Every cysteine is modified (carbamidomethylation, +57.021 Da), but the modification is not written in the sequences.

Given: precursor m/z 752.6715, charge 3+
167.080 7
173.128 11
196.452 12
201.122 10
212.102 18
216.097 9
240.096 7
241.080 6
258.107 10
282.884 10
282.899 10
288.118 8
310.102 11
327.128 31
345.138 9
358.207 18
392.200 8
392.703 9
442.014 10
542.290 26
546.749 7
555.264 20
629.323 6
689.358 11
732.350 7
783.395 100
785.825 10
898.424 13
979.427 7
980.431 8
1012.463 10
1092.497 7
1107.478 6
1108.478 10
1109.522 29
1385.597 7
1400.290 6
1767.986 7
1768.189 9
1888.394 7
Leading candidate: LSQESSEQSGNPNDPGSPSPNK (prob. 0.90)
Molecular formula: C90H142N28O40 | Theoretical neutral mass: 2254.9938 Da | Backbone bonds with an ion: 8 of 21 | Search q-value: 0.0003 | Protein match: TBC1 domain family member 2B (TBC1D2B, A0A671UHU1) | Protein's organism: Sparus aurata | Residues whose order the peaks leave open: L1-S2, Q3-N11, P15-G16, P18-S19, P20-K22
Identified fragments: 173.13 = a2, 201.12 = b2, 212.10 = internal-NP, 216.10 = internal-SQ, 240.10 = internal-QE-H2O, 258.11 = internal-QE, 327.13 = internal-PND, 345.14 = internal-SQE, 358.21 = y3, 392.20 = y8²⁺, 542.29 = y5, 546.75 = y11-NH3²⁺, 555.26 = y11²⁺, 629.32 = y6, 783.40 = y8, 898.42 = y9, 1012.46 = y10, 1092.50 = y11-NH3, 1109.52 = y11

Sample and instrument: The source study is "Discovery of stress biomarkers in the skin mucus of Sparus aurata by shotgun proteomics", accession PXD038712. The analysed material came from Sparus aurata. Experimental condition: material: skin mucus; treatment: hypoxia. Protease for the digest: trypsin. Measurements were performed with Q Exactive as the instrument.